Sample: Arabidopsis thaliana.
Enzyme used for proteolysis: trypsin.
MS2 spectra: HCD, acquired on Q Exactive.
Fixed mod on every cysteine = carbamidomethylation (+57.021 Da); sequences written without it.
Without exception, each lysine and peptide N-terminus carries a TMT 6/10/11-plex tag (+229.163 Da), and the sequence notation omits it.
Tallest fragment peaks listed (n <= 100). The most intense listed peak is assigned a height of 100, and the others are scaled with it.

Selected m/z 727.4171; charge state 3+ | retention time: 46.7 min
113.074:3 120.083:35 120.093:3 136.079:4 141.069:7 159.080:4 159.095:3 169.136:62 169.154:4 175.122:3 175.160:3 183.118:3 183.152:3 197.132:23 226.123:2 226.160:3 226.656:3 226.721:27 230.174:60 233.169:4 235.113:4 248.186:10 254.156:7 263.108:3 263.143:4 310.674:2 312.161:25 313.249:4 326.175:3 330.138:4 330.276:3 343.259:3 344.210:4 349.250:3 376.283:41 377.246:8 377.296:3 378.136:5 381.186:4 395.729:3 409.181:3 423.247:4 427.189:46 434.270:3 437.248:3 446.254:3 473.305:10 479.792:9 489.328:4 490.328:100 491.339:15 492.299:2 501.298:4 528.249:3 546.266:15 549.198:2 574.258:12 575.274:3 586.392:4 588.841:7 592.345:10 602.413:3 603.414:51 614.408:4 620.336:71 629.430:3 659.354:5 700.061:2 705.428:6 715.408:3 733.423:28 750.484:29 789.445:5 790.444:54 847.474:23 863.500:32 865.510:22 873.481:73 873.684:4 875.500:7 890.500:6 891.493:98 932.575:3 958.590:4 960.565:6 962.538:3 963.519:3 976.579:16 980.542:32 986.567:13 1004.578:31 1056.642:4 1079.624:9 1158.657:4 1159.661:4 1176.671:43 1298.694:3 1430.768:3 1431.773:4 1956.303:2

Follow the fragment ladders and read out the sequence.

The precursor at m/z 727.4171 with charge 3+ has a neutral mass of 2179.229 Da.

Take water plus a proton (19.018) as the start and read the y series from the C-terminus:
y1 376.283: +357.265 = K(+229.16)
y2 490.328: +114.045 = N
y3 603.414: +113.086 = L/I
y4 750.484: +147.070 = F
y5 865.510: +115.026 = D
y6 980.542: +115.032 = D
y7 1079.624: +99.082 = V
y8 1176.671: +97.047 = P
Whole peptide (MH+) minus the last y ion: 1003.57 = a gap of unknown composition

b ladder as read from the N-terminus, with a proton (1.007) as the base:
b1 377.246: +376.239 = F with the terminal +229.16
b2 434.270: +57.024 = G
b? 620.336: +186.066 = a gap, perhaps W, or A + D, or E + G
b? 733.423: +113.087 = L/I
b? 790.444: +57.021 = G
b? 891.493: +101.049 = T
b? 1004.578: +113.085 = L/I
b? 1430.768: +426.190 = a gap of unknown composition

What the steps support is FG{186.066}LGTLPVDDFLNK; they leave the rest open. L stands for leucine or isoleucine, which have the same mass.

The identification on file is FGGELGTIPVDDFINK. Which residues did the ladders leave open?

GE weighs 186.064, for the gap of 186.066.
The peptide's calculated mass is 2179.193 Da.

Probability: 0.99
Peak labels: 120.083 (Imm-F) | 141.069 (int GT-H2O) | 159.080 (int GT) | 169.136 (int PV-CO) | 197.132 (int PV) | 230.174 (intact tag) | 235.113 (int DF-CO) | 263.108 (int DF) | 312.161 (int PVD) | 330.138 (int VDD) | 349.250 (a1) | 376.283 (y1) | 377.246 (b1) | 378.136 (int DDF) | 427.189 (int PVDD) | 434.270 (b2) | 473.305 (y2-NH3) | 490.328 (y2) | 491.339 (y2 isotope) | 574.258 (int PVDDF) | 586.392 (y3-NH3) | 588.841 (y8 2+) | 592.345 (a4) | 603.414 (y3) | 620.336 (b4) | 705.428 (a5) | 715.408 (b5-H2O) | 733.423 (b5) | 750.484 (y4) | 790.444 (b6) | 863.500 (a7) | 865.510 (y5) | 873.481 (b7-H2O) | 891.493 (b7) | 962.538 (y6-H2O) | 963.519 (y6-NH3) | 976.579 (a8) | 980.542 (y6) | 986.567 (b8-H2O) | 1004.578 (b8) | 1079.624 (y7) | 1158.657 (y8-H2O) | 1159.661 (y8-H2O isotope) | 1176.671 (y8) | 1430.768 (b12) | 1431.773 (b12 isotope)